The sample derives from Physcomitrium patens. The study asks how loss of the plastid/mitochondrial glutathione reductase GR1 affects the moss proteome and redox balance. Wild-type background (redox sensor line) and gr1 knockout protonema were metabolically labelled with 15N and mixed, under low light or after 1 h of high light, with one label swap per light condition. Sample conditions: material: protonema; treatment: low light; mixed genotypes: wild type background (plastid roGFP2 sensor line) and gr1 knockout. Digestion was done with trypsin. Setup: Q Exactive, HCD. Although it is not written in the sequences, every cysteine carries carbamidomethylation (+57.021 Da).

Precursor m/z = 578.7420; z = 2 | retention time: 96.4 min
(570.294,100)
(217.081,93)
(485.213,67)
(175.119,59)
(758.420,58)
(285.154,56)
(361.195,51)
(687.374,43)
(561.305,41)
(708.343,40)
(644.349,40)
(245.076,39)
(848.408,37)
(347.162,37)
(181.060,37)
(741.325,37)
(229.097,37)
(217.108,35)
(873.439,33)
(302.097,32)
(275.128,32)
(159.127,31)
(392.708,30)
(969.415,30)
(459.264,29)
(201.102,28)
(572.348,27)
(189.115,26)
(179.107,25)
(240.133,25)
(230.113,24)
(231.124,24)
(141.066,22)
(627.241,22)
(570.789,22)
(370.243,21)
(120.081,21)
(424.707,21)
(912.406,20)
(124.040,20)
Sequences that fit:
1. DEGM(ox)M(ox)SLWR, firm
Chemical formula: C47H73N13O17S2 | Cleavages seen: 6 of 8 | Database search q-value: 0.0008 | Order taken from the database: D1-E2, S6-L7
Annotated peaks:
217.08  a2
175.12  y1
361.20  y2
561.31  y4
708.34  y5
644.35  y5-CH4SO
245.08  b2
848.41  y7-CH4SO
302.10  b3
912.41  y7
Probable co-eluting peptide: QGVDADINGLR, charge 2, m/z 579.30; its peaks: b3 285.15, y4 459.26, y5 572.35, y6 687.37, y8 873.44